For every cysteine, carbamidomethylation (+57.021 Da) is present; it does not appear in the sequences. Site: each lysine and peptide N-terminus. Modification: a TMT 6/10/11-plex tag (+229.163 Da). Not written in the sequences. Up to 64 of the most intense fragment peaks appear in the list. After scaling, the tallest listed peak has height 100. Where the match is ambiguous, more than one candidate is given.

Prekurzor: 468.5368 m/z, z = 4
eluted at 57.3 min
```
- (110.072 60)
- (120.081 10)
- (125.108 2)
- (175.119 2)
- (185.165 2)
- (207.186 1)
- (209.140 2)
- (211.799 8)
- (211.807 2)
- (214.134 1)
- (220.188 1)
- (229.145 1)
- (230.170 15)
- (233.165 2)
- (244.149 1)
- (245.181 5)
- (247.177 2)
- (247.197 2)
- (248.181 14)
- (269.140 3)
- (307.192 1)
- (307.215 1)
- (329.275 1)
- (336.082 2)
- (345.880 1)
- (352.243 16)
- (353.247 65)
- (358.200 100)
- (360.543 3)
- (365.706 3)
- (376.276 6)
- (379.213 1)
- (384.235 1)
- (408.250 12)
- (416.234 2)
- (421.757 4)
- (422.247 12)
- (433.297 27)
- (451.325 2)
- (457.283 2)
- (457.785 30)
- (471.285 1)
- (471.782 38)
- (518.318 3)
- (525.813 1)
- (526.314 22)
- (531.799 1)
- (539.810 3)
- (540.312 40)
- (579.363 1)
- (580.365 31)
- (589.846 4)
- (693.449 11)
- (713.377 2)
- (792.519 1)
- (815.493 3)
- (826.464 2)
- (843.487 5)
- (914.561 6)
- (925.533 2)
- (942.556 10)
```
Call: ADRTGIVHVLFGK - 0.99
Modified residues: only the fixed ones | Formula: C80[13C]8H145N21[15N]2O21 | Error: -0.7 ppm | Measured neutral mass: 1870.118 Da
Fragment assignments:
```
- (110.072 60) <Imm-H>
- (120.081 10) <Imm-F>
- (125.108 2) <?>
- (175.119 2) <?>
- (185.165 2) <?>
- (207.186 1) <?>
- (209.140 2) <?>
- (211.799 8) <?>
- (211.807 2) <?>
- (214.134 1) <?>
- (220.188 1) <?>
- (229.145 1) <?>
- (230.170 15) <cleaved tag>
- (233.165 2) <?>
- (244.149 1) <?>
- (245.181 5) <?>
- (247.177 2) <?>
- (247.197 2) <?>
- (248.181 14) <?>
- (269.140 3) <?>
- (307.192 1) <?>
- (307.215 1) <?>
- (329.275 1) <?>
- (336.082 2) <?>
- (345.880 1) <?>
- (352.243 16) <?>
- (353.247 65) <?>
- (358.200 100) <?>
- (360.543 3) <b_8^3>
- (365.706 3) <b_5^2>
- (376.276 6) <y_1>
- (379.213 1) <?>
- (384.235 1) <?>
- (408.250 12) <?>
- (416.234 2) <b_2>
- (421.757 4) <?>
- (422.247 12) <b_6^2>
- (433.297 27) <y_2>
- (451.325 2) <?>
- (457.283 2) <?>
- (457.785 30) <?>
- (471.285 1) <?>
- (471.782 38) <b_7^2>
- (518.318 3) <?>
- (525.813 1) <?>
- (526.314 22) <?>
- (531.799 1) <b_8-NH3^2>
- (539.810 3) <?>
- (540.312 40) <b_8^2>
- (579.363 1) <?>
- (580.365 31) <y_3>
- (589.846 4) <b_9^2>
- (693.449 11) <y_4>
- (713.377 2) <b_5-NH3>
- (792.519 1) <y_5>
- (815.493 3) <a_6>
- (826.464 2) <b_6-NH3>
- (843.487 5) <b_6>
- (914.561 6) <a_7>
- (925.533 2) <b_7-NH3>
- (942.556 10) <b_7>
```

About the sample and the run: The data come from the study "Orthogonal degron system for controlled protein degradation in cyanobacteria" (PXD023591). The sample originates from Synechococcus elongatus PCC 7942 = FACHB-805. The sample: strain: PCC 7942; method: TMT labelling, nanoLC-MS/MS Q Exactive HF-X, HCD DDA; mixed conditions: uninduced, 2 h induced, 4 h induced degron system (3 replicates each). The peptides come from proteins digested with trypsin.